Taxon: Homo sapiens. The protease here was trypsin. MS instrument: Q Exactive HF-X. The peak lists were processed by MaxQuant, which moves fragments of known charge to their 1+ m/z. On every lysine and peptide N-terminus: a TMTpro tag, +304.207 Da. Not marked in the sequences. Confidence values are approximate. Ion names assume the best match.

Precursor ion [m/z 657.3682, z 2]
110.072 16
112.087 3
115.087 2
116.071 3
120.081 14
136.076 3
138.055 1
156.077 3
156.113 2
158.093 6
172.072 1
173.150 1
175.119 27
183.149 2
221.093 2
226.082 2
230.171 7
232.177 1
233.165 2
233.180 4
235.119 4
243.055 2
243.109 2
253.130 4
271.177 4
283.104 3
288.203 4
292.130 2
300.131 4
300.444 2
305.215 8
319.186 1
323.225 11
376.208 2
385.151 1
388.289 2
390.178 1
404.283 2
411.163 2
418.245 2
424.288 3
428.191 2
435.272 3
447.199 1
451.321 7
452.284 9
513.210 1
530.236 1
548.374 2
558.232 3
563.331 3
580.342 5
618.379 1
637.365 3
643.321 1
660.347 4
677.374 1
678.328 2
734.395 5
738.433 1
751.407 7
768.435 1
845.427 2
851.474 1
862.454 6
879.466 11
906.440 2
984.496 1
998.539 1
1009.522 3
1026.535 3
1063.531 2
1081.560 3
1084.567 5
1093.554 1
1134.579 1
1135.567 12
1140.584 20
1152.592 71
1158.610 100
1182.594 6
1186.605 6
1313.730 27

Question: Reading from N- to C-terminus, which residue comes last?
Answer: It is arginine (R).

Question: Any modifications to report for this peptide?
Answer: The answer is no.

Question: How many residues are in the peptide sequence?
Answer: Length: 8 residues.

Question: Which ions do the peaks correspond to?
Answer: y(1) +R (175.119) | y(2) +L (288.203) | y(3) +F (435.272) | y(4) +Q (563.331) | y(5) +N (677.374) | y(6) +G (734.395) | y(7) +Q (862.454) | b(1) +F (452.284) | b(2) +Q (580.342) | b(3) +G (637.365) | b(4) +N (751.407) | b(5) +Q (879.466) | b(6) +F (1026.535) | y(1)-NH3 (158.093) | y(2)-NH3 (271.177) | y(3)-NH3 (418.245) | y(5)-NH3 (660.347) | y(7)-NH3 (845.427) | a(1) (424.288) | a(5) (851.474) | a(6) (998.539) | precursor (1313.730) | int(QGN) (300.131) | int(NQF) (390.178) | int(QGNQ) (428.191) | int(GNQF) (447.199) | imm R-NH3 (112.087) | imm F (120.081) | whole tag (305.215)

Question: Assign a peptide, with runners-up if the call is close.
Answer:
#1 FQGNQFLR (prob. 0.99)

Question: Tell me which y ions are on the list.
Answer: y1, y2, y3, y4, y5, y6 and y7.